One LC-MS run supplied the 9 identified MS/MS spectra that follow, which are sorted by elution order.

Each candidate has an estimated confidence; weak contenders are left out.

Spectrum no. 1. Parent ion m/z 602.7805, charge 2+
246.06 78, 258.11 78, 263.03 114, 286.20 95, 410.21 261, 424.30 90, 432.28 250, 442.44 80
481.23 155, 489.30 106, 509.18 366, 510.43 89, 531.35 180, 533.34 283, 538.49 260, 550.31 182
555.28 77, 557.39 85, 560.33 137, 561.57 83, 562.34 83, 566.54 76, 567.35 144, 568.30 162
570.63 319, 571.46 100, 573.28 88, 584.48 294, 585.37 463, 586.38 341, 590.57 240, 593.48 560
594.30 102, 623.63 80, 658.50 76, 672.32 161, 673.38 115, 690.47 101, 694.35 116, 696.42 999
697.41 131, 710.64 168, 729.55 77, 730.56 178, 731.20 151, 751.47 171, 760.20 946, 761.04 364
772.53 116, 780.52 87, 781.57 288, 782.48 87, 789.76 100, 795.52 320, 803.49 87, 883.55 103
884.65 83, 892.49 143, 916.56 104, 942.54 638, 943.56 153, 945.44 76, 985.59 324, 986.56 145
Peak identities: 533.34 y5+, 696.42 y6+ +Y, 795.52 y7+ +V, 942.54 y8+ +F, 263.03 b2+ +DM(ox), 410.21 b3+ +F, 509.18 b4+ +V, 672.32 b5+ +Y, 945.44 b8+ +GTD, 258.11 y5-H2O++, 246.06 b2-NH3+, 481.23 a4+, 593.48 precursor-H2O++, 697.41 y6+ isotope, 943.56 y8+ isotope
Sequences that fit:
- DM(ox)FVYGTDLK	secure, 99%
Mods: oxidation on M2; Cleavages seen: 5 of 9; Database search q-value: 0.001; Measured neutral mass: 1203.546 Da

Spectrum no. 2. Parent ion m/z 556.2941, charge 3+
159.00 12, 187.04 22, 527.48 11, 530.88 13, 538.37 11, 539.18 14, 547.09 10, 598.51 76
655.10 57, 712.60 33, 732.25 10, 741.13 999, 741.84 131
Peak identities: 598.51 y10++, 655.10 y11++ +I, 712.60 y12++ +D, 741.13 y13++ +G, 187.04 b2+ +SV
Sequences that fit:
- SVGDISNNLKIEYSK	probable, 90%
Mods: none; Cleavages seen: 4 of 14; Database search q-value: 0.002; Measured neutral mass: 1665.860 Da

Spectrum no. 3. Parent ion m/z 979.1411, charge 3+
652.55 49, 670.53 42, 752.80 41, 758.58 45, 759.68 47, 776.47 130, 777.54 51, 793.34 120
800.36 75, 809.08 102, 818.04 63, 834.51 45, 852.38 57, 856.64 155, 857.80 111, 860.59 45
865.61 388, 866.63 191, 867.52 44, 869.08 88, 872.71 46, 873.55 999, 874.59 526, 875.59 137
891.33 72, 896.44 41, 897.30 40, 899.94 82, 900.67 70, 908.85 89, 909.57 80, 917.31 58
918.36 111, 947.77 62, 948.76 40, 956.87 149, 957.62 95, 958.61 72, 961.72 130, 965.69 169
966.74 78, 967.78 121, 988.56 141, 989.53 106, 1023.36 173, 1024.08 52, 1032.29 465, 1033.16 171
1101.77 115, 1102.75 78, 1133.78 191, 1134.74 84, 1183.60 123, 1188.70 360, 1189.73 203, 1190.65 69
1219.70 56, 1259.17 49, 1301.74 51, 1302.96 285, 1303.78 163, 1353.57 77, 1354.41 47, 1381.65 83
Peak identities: 776.47 y8+, 873.55 y9+ +P, 988.56 y10+ +D, 1101.77 y11+ +L, 1188.70 y12+ +S, 1301.74 y13+ +I, 1133.78 y21++, 869.08 y25+++, 670.53 b7+, 818.04 b15++, 918.36 b17++ +IS, 1032.29 b19++ +LD, 1381.65 b27++, 809.08 b15-H2O++, 865.61 b16-H2O++, 965.69 b18-H2O++, 1302.96 y25++ or b25++, 777.54 y8+ isotope, 989.53 y10+ isotope, 1102.75 y11+ isotope, 1189.73 y12+ isotope
Sequences that fit:
- TETPAAVSYHM(ox)NNTTISLDPSSSIAGVR	probable, 90%
Mods: oxidation on M11; Cleavages seen: 9 of 27; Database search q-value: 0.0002; Measured neutral mass: 2934.401 Da

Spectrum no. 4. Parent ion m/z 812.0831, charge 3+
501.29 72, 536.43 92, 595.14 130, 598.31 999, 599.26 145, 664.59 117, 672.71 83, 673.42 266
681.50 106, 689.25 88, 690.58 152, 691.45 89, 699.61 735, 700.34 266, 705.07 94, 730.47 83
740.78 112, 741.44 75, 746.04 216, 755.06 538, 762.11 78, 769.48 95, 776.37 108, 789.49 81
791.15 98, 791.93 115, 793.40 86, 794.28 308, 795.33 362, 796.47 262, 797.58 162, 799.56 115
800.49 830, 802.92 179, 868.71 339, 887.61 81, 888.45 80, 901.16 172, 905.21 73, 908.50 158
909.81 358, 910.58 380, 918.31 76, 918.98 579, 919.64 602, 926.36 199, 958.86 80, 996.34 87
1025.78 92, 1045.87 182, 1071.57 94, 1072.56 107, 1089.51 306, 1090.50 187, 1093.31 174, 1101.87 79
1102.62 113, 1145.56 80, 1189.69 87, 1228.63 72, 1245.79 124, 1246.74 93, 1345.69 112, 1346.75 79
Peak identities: 501.29 y5+, 598.31 y6+ +P, 926.36 y9+ +INT, 1089.51 y10+ +Y, 776.37 b6+, 1189.69 b10+, 1345.69 b12+ +GV, 755.06 b13++ +Y, 868.71 b15++ +IN, 918.98 b16++ +T, 996.34 b18++ +PG, 1101.87 b20++ +PD, 795.33 y8-H2O+, 746.04 b13-H2O++, 1072.56 b9-H2O+ or y10-NH3+, 599.26 y6+ isotope, 1346.75 b12+ isotope
Sequences that fit:
- YRDLVESLNVGVYINTPGPDGR	secure, 99%
Mods: none; Cleavages seen: 9 of 21; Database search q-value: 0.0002; Measured neutral mass: 2433.227 Da

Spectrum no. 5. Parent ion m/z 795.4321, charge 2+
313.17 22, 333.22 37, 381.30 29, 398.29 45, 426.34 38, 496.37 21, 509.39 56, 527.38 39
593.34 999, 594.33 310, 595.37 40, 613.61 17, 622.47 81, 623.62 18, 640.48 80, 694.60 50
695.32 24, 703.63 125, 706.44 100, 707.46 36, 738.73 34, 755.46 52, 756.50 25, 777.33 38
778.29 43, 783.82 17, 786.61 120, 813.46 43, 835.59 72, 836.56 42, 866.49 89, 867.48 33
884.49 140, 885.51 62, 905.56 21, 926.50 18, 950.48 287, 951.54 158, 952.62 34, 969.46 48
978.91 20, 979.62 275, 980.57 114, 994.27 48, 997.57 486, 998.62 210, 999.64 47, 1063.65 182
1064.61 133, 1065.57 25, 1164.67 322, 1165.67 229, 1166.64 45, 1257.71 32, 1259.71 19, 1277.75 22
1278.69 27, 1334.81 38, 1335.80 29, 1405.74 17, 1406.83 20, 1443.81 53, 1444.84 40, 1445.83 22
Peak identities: 333.22 y2+ +WK, 496.37 y3+ +Y, 593.34 y4+ +P, 706.44 y5+ +I, 835.59 y6+ +E, 950.48 y7+ +D, 1063.65 y8+ +L, 1164.67 y9+ +T, 1277.75 y10+ +L, 1334.81 y11+ +G, 1405.74 y12+ +A, 703.63 y12++, 313.17 b4+, 426.34 b5+ +L, 527.38 b6+ +T, 640.48 b7+ +L, 755.46 b8+ +D, 884.49 b9+ +E, 997.57 b10+ +I, 1257.71 b12+ +PY, 1443.81 b13+ +W, 1259.71 y10-H2O+, 509.39 b6-H2O+, 622.47 b7-H2O+, 866.49 b9-H2O+, 979.62 b10-H2O+, 398.29 a5+, 786.61 precursor-H2O++, 594.33 y4+ isotope, 623.62 b7-H2O+ isotope, 707.46 y5+ isotope, 756.50 b8+ isotope, 836.56 y6+ isotope, 867.48 b9-H2O+ isotope, 885.51 b9+ isotope, 951.54 y7+ isotope, 980.57 b10-H2O+ isotope, 998.62 b10+ isotope, 1064.61 y8+ isotope, 1165.67 y9+ isotope, 1335.80 y11+ isotope, 1444.84 b13+ isotope
Sequences that fit:
- LAAGLTLDEIPYWK	secure, 99%
Mods: none; Cleavages seen: 12 of 13; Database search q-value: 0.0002; Measured neutral mass: 1588.850 Da

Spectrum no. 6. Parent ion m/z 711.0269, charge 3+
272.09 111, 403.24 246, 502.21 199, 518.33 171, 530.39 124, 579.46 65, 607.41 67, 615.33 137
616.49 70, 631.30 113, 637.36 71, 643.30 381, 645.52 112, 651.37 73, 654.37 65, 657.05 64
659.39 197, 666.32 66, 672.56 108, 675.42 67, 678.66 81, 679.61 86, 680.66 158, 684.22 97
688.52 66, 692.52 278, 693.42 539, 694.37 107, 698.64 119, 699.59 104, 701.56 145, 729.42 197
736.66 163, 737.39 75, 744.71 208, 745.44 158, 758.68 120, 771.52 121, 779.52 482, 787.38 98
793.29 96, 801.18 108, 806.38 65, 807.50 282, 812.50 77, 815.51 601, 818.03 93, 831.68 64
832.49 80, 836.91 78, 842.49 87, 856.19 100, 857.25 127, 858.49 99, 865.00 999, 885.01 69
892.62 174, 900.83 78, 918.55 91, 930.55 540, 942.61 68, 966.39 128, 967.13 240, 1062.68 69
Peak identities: 272.09 y2+ +PR, 403.24 y3+ +M, 502.21 y4+ +V, 615.33 y5+ +L, 729.42 y6+ +N, 842.49 y7+ +I, 607.41 y10++ +DQQ, 530.39 b5+, 643.30 b6+ +L, 771.52 b7+ +Q, 918.55 b8+ +M(ox), 645.52 b11++ +DQQ, 815.51 b14++ +INL, 865.00 b15++ +V, 930.55 b16++ +M, 806.38 b14-H2O++, 616.49 y5+ isotope
Sequences that fit:
- AVDMLLQM(ox)DQQINLVMPR	probable, 90%
- AVDM(ox)LLQMDQQINLVMPR	outside chance, 5%
Mods: oxidation on M8; Cleavages seen: 10 of 17; Measured neutral mass: 2130.059 Da

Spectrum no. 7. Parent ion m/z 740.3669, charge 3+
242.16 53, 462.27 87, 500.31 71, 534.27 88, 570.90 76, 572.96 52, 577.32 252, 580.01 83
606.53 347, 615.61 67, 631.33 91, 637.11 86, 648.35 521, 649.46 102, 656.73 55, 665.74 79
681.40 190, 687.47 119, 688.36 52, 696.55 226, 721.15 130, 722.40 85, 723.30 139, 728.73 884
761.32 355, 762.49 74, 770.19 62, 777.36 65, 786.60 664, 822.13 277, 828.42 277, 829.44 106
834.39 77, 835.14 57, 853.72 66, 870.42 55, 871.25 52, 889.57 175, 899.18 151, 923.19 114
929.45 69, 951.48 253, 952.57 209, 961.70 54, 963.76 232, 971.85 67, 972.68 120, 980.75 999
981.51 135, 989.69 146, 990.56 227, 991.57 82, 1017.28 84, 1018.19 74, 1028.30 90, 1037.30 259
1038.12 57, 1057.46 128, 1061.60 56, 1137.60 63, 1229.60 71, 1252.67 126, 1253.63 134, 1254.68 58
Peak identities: 462.27 y4+, 577.32 y5+ +D, 648.35 y6+ +A, 761.32 y7+ +L, 889.57 y8+ +Q, 990.56 y9+ +T, 1061.60 y10+ +A, 696.55 y13++ +TQT, 770.19 y14++ +F, 989.69 y17++ +YEF, 242.16 b2+ +LQ, 534.27 b4+ +YE, 681.40 b5+ +F, 828.42 b6+ +F, 929.45 b7+ +T, 1057.46 b8+ +Q, 580.01 b9++ +T, 1229.60 b10+ +A, 786.60 b13++ +TQL, 822.13 b14++ +A, 923.19 b16++ +DS, 972.68 b17++ +V, 1037.30 b18++ +E, 631.33 y6-NH3+, 572.96 y11-H2O++, 637.11 y12-H2O++, 687.47 y13-H2O++, 899.18 y16-H2O++, 980.75 y17-H2O++, 570.90 b9-H2O++, 606.53 b10-H2O++, 777.36 b13-H2O++, 870.42 b15-H2O++, 649.46 y6+ isotope, 762.49 y7+ isotope, 829.44 b6+ isotope, 991.57 y9+ isotope
Sequences that fit:
- LQYEFFTQTATQLADSVEK	secure, 99%
Mods: none; Cleavages seen: 16 of 18; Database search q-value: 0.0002; Measured neutral mass: 2218.079 Da

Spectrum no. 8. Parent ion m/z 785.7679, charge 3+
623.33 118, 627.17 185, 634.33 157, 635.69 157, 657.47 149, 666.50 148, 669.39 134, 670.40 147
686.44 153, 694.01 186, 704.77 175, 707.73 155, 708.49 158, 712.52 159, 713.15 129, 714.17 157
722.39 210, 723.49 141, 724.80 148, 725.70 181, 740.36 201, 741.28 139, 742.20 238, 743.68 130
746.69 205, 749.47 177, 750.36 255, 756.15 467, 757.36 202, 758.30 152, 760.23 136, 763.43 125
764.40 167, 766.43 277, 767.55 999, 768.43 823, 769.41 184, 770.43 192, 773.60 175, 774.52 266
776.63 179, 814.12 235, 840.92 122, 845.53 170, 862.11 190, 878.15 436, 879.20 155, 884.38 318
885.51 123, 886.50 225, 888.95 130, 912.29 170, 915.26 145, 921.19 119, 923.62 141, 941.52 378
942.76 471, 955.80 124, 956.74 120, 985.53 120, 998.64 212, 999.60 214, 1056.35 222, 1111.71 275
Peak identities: 884.38 y8+, 941.52 y9+ +G, 1111.71 y11+ +GI, 756.15 y16++, 862.11 y18++ +LV, 845.53 b8+, 885.51 y8+ isotope
Sequences that fit:
- EGVFTVLVATGGIGIGPIAEIADR	probable, 90%
Mods: none; Cleavages seen: 5 of 23; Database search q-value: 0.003; Measured neutral mass: 2354.282 Da

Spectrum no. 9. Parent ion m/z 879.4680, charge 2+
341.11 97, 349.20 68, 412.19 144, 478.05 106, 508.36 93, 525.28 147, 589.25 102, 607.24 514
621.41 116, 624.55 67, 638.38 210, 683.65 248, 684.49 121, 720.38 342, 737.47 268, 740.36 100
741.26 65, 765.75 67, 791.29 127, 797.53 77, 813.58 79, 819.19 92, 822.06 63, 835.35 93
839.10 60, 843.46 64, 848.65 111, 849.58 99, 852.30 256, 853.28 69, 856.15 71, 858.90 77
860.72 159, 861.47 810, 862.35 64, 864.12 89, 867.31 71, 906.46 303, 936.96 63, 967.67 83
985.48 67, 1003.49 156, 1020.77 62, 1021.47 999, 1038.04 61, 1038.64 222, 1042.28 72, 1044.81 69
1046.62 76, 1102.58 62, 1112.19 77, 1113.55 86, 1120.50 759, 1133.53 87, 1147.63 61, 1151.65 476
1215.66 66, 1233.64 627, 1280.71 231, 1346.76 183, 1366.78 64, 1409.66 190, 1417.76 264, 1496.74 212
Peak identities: 349.20 y3+ +SSR, 607.24 y5+ +EE, 720.38 y6+ +I, 791.29 y7+ +A, 906.46 y8+ +D, 1021.47 y9+ +D, 1120.50 y10+ +V, 1233.64 y11+ +L, 1346.76 y12+ +I, 1417.76 y13+ +A, 341.11 b3+ +NLI, 412.19 b4+ +A, 525.28 b5+ +I, 638.38 b6+ +L, 737.47 b7+ +V, 967.67 b9+ +DD, 1038.64 b10+ +A, 1151.65 b11+ +I, 1280.71 b12+ +E, 1409.66 b13+ +E, 1496.74 b14+ +S, 589.25 y5-H2O+, 1003.49 y9-H2O+, 1102.58 y10-H2O+, 1215.66 y11-H2O+, 813.58 y15-H2O++, 508.36 b5-NH3+, 621.41 b6-NH3+
Sequences that fit:
- NLIAILVDDAIEESSR	secure, 99%
Mods: none; Cleavages seen: 12 of 15; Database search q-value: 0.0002; Measured neutral mass: 1756.921 Da

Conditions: The sample: run type: fraction series; organism: Methanosaeta and Candidatus Velamenicoccus archaeovorus (enrichment culture); material: cells; medium: methanogenic medium with limonene as carbon source; extract: 10 000 S pellet (10kS cells); fraction: gel slice 01. The enzyme used for digestion was trypsin. Setup: LTQ Orbitrap Velos, CID. Fragment tolerance: 0.5 m/z.